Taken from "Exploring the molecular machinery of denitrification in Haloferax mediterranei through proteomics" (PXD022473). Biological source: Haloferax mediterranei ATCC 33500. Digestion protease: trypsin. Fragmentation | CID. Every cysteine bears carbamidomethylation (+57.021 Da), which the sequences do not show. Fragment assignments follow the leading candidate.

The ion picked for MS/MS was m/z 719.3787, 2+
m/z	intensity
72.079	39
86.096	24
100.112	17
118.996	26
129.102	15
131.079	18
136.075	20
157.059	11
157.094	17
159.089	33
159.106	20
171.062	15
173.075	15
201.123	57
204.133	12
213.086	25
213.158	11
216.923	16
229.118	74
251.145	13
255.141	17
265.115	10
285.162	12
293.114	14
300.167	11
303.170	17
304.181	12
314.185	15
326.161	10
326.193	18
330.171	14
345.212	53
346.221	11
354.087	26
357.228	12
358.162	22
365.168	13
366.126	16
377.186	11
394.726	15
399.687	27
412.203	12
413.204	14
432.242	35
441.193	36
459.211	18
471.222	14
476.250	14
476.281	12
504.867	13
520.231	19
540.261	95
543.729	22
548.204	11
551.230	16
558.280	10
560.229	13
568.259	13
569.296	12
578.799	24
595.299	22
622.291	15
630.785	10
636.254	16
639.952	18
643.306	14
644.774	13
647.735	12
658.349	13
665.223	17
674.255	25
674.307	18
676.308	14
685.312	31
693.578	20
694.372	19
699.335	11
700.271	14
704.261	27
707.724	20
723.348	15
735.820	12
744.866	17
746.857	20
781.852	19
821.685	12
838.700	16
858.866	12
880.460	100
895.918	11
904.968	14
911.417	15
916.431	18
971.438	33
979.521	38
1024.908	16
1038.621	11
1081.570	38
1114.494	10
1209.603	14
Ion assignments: 345.212 = y3 +PTK | 432.242 = y4 +S | 595.299 = y5 +Y | 694.372 = y6 +V | 880.460 = y7 +W | 979.521 = y8 +V | 1209.603 = y10 +ET | 229.118 = b2 +DL | 358.162 = b3 +E | 459.211 = b4 +T | 558.280 = b5 +V | 129.102 = y1-H2O | 441.193 = b4-H2O | 540.261 = b5-H2O | 201.123 = a2 | 330.171 = a3 | 72.079 = V immonium | 86.096 = L/I immonium | 136.075 = Y immonium | 159.089 = W immonium
Best candidate: DLETVWVYSPTK 90%
Modified residues: none; Formula: C67H100N14O21; Monoisotopic mass: 1436.7187 Da; Error: +16.8 ppm; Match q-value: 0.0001; Observed mass: 1436.743 Da; Order not fixed by the main ion series: D1-L2, P10-K12